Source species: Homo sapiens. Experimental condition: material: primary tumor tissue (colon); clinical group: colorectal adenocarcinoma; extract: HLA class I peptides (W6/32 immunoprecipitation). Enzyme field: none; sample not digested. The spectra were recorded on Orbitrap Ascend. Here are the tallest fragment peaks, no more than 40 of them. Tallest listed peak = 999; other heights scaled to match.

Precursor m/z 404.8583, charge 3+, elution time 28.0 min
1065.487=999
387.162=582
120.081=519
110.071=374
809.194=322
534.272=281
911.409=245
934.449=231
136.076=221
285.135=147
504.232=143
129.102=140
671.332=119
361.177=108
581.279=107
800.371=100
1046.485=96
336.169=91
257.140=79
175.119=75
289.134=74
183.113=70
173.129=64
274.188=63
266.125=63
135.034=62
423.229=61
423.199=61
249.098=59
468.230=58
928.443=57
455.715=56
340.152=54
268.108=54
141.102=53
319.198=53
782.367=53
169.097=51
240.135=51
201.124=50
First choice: FHQEHEVRM
Confidence: confident, 99%
Could also be: none
Formula: C52H77N17O15S | Precursor mass error: +2.1 ppm | From protein: SUN domain-containing protein 1 (SUN1, O94901) | Residues: 427-435 | Neutral mass: 1211.553 Da
Annotation: y8 at 1065.487, Imm-F at 120.081, Imm-H at 110.071, y4 at 534.272, y7-17 at 911.409, b2 at 285.135, y5 at 671.332, y6 at 800.371, b8-17 at 1046.485, y5^2 at 336.169, a2 at 257.140, y2-17 at 289.134, int HQ at 266.125, y7-18^2 at 455.715, b5^2 at 340.152, y6-18 at 782.367